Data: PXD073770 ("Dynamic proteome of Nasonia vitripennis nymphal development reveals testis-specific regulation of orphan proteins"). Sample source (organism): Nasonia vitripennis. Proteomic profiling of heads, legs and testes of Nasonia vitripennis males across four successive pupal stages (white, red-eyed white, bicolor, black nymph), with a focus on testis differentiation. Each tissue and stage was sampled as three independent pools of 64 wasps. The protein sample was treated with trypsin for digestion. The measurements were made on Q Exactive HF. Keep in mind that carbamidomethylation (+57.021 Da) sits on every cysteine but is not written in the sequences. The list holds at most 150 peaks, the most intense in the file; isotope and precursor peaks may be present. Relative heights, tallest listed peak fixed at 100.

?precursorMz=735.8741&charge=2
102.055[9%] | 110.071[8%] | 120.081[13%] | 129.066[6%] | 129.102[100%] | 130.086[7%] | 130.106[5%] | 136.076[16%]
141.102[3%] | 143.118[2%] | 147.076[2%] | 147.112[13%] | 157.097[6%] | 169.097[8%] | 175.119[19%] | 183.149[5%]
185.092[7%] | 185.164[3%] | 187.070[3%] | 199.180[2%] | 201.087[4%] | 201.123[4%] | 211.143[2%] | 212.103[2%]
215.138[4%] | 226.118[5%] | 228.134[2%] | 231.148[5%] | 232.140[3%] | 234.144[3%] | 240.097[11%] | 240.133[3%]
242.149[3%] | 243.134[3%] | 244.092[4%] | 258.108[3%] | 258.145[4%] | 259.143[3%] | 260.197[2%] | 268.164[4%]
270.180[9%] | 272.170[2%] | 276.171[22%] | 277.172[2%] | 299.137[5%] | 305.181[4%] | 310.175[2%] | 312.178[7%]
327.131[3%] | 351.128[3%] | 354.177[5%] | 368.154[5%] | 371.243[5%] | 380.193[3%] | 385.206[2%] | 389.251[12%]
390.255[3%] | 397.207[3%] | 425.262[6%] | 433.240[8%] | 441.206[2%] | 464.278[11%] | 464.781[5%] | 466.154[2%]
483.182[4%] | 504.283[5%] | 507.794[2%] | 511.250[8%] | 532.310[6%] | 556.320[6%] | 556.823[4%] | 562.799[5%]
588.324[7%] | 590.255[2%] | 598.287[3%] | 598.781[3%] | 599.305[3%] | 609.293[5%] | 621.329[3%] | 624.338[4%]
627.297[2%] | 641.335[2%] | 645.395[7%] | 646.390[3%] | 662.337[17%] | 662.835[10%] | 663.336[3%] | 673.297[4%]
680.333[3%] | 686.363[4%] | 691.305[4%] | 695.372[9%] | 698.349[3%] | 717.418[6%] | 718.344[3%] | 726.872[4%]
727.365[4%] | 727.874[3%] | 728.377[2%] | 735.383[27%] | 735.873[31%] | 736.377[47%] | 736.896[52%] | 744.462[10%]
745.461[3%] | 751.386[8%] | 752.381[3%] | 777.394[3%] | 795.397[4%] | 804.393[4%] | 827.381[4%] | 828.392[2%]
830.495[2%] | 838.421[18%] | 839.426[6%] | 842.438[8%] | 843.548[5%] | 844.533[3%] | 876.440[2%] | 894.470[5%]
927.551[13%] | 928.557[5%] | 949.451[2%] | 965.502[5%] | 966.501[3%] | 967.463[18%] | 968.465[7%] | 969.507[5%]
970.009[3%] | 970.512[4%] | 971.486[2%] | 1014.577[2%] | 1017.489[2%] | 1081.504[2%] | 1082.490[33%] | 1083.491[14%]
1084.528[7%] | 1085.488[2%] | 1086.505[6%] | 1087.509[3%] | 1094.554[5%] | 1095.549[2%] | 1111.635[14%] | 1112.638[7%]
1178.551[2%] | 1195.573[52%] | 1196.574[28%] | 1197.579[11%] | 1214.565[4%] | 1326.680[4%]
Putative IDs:
- FKLDESYYLHR: 99%
PTMs: none | Calculated monoisotopic mass: 1469.7303 Da | Bond coverage: 10 of 10 | Measured neutral mass: 1469.734 Da
Labelled peaks: 102.06 imm(E), 110.07 imm(H), 120.08 imm(F), 136.08 imm(Y), 175.12 y1, 259.14 b2-NH3, 276.17 b2, 277.17 b2 13C, 312.18 y2, 371.24 b3-H2O, 389.25 b3, 390.26 b3 13C, 425.26 y3, 504.28 b4, 588.32 y4, 598.29 y9²⁺, 662.34 y10²⁺, 662.84 y10²⁺ 13C, 663.34 y10²⁺ 13C2, 726.87 prec-H2O²⁺, 727.37 prec-NH3²⁺, 735.87 prec²⁺, 736.38 prec²⁺ 13C, 751.39 y5, 838.42 y6, 839.43 y6 13C, 949.45 y7-H2O, 967.46 y7, 968.47 y7 13C, 1082.49 y8, 1083.49 y8 13C, 1178.55 y9-NH3, 1195.57 y9, 1196.57 y9 13C, 1197.58 y9 13C2
Apparently also in the isolation window: APVPQQSSVAEPSPLAEKLEK [z=3] - 147.11 y1, 169.10 b2, 268.16 b3, 717.42 y6, 795.40 b8, 830.50 y7, 894.47 b9, 927.55 y8, 965.50 b10, 1014.58 y9, 1094.55 b11, 1111.64 y10